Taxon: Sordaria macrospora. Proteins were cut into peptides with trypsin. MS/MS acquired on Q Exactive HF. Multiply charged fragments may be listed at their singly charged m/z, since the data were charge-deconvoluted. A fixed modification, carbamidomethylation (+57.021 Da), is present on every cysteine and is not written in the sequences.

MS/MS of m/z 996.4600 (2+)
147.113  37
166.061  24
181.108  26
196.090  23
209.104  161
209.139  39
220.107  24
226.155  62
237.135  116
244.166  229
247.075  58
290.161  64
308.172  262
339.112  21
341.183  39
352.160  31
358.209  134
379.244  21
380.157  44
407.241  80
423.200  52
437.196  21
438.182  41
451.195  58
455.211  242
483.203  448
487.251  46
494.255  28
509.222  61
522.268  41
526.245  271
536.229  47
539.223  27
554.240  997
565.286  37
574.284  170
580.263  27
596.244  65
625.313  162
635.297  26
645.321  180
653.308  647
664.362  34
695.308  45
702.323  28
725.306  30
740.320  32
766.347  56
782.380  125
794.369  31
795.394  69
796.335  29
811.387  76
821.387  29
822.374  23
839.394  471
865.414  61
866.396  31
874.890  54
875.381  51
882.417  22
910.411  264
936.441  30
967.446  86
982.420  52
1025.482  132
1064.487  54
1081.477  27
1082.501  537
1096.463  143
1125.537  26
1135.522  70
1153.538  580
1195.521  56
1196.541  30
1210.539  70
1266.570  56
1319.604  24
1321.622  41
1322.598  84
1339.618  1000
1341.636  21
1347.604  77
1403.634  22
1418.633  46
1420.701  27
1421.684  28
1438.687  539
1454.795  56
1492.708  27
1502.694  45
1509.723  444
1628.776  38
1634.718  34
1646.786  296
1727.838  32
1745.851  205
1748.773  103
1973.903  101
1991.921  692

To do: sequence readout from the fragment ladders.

Taking the precursor at m/z 996.4600 with its charge of 2+, we get a neutral mass of 1990.905 Da.

The y ladder begins at 19.018 (water plus a proton) and is read from the C-terminus:
y1 147.113: +128.095 = K
y2 244.166: +97.053 = P
y3 358.209: +114.043 = N
y4 487.251: +129.042 = E
y5 574.284: +87.033 = S
y6 645.321: +71.037 = A
y7 782.380: +137.059 = H
y9 1025.482: +243.102 = possibly D + K, or D + Q, or E + N, or G + W (order not shown)
y10 1082.501: +57.019 = G
y12 1339.618: +257.117 = possibly A + W, or E + Q (order not shown)
y13 1438.687: +99.069 = V
y14 1509.723: +71.036 = A
y15 1646.786: +137.063 = H
y16 1745.851: +99.065 = V
End of the y ladder to MH+: 246.06 = possibly D + M (order not shown)

We read the b series from the N-terminus, starting from a proton (1.007):
b2 247.075: +246.068 = possibly D + M (order not shown)
b4 483.203: +236.128 = possibly H + V (order not shown)
b5 554.240: +71.037 = A
b6 653.308: +99.068 = V
b7 839.394: +186.086 = W
b(n) 967.446: +128.052 = possibly Q, or A + G (order not shown)
b(n) 1210.539: +243.093 = possibly D + Q, or E + N, or G + W (order not shown)
b(n) 1347.604: +137.065 = H
b(n) 1418.633: +71.029 = A
b(n) 1634.718: +216.085 = possibly D + T, or E + S (order not shown)
b(n) 1748.773: +114.055 = N
From the last b ion up to MH+ less water: 225.13 = possibly K + P, or P + Q (order not shown)

Joining the ladders at b 839.394 and y 1082.501: 71.03 = A

Result: <gap 246.068>VHAVWAG<gap 243.093>HASENPK, incomplete where a mass is shown.

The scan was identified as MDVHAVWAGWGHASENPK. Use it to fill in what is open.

246.068 Da is MD, whose residues add up to 246.067.
243.093 Da is WG, whose residues add up to 243.101.
Whole peptide: calculated 1990.911 Da, measured 1990.905.

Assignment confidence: 0.99
Ion assignments:
m/z 147.11: y1
m/z 181.11: internal HA-CO
m/z 209.10: internal HA
m/z 209.14: internal VH-CO
m/z 226.16: y2-H2O
m/z 237.14: internal VH
m/z 244.17: y2
m/z 247.08: b2
m/z 308.17: internal VHA
m/z 341.18: y3-NH3
m/z 352.16: internal DVH
m/z 358.21: y3
m/z 407.24: internal VHAV
m/z 423.20: internal DVHA
m/z 455.21: a4
m/z 483.20: b4
m/z 487.25: y4
m/z 494.26: internal HAVW
m/z 526.25: a5
m/z 536.23: b5-H2O
m/z 554.24: b5
m/z 574.28: y5
m/z 625.31: a6
m/z 635.30: b6-H2O
m/z 645.32: y6
m/z 653.31: b6
m/z 782.38: y7
m/z 822.37: y8-NH3
m/z 839.39: b7
m/z 874.89: b16^2
m/z 967.45: b9
m/z 1025.48: y9
m/z 1064.49: y10-H2O
m/z 1082.50: y10
m/z 1135.52: b10-H2O
m/z 1210.54: b11
m/z 1319.60: a12
m/z 1322.60: y12-NH3
m/z 1339.62: y12
m/z 1347.60: b12
m/z 1418.63: b13
m/z 1438.69: y13
m/z 1492.71: y14-NH3
m/z 1509.72: y14
m/z 1628.78: y15-H2O
m/z 1634.72: b15
m/z 1646.79: y15
m/z 1727.84: y16-H2O
m/z 1745.85: y16
m/z 1748.77: b16
m/z 1991.92: p